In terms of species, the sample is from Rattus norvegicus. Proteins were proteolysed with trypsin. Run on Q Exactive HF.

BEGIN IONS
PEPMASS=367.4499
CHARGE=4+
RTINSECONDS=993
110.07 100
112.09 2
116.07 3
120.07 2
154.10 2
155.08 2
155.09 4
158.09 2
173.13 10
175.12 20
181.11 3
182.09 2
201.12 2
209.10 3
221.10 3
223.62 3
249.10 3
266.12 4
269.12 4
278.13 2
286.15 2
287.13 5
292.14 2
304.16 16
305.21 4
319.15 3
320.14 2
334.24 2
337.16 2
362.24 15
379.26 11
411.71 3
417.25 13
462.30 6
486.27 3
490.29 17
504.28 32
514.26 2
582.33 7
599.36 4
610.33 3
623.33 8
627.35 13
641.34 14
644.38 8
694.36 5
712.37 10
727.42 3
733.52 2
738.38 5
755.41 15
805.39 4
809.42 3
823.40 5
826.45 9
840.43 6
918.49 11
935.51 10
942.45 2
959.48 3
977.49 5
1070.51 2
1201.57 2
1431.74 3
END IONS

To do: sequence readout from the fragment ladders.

With a charge of 4+, the precursor at m/z 367.4499 amounts to 1465.770 Da as a neutral molecule.

y ions, from the C-terminus, starting at water plus a proton (19.018):
y1 175.12: +156.10 = R
y2 304.16: +129.04 = E
y3 417.25: +113.09 = L/I
y4 504.28: +87.03 = S
y5 641.34: +137.06 = H
y6 712.37: +71.03 = A
y7 840.43: +128.06 = Q
y8 977.49: +137.06 = H
Interval from the last y ion to the full peptide (MH+): 489.29 = possibly A + N, or G + Q, after taking off the terminal +304.21

The b-ion series, read from the N-terminus, with a start of 1.007 (one proton):
b1 362.24: +361.23 = G with the terminal +304.21
b2 490.29: +128.05 = Q
b3 627.35: +137.06 = H
b4 755.41: +128.06 = Q
b5 826.45: +71.04 = A

Match = (tmtpro)-GQHQAHSLER, mass (calc.) = 1465.771 Da. The steps do not tell L from I, so the letters chosen there are not shown by the ladders.

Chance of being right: 99%
Explained peaks:
110.07 imm. H
504.28 y4
175.12 y1
490.29 b2
304.16 y2
362.24 b1
755.41 b4
641.34 y5
627.35 b3
417.25 y3
173.13 int. SL-CO
712.37 y6
826.45 b5
623.33 y5-H2O
840.43 y7
462.30 a2
977.49 y8
823.40 y7-NH3
287.13 y2-NH3
738.38 b4-NH3
694.36 y6-H2O
599.36 a3
266.12 int. QH
305.21 tag ion
181.11 int. AH-CO
959.48 y8-H2O
486.27 y4-H2O
209.10 int. AH
610.33 b3-NH3
809.42 b5-NH3
727.42 a4
411.71 y7-H2O^2+
334.24 a1
158.09 y1-NH3
201.12 int. SL
337.16 int. HQA
286.15 y2-H2O
112.09 imm. R-NH3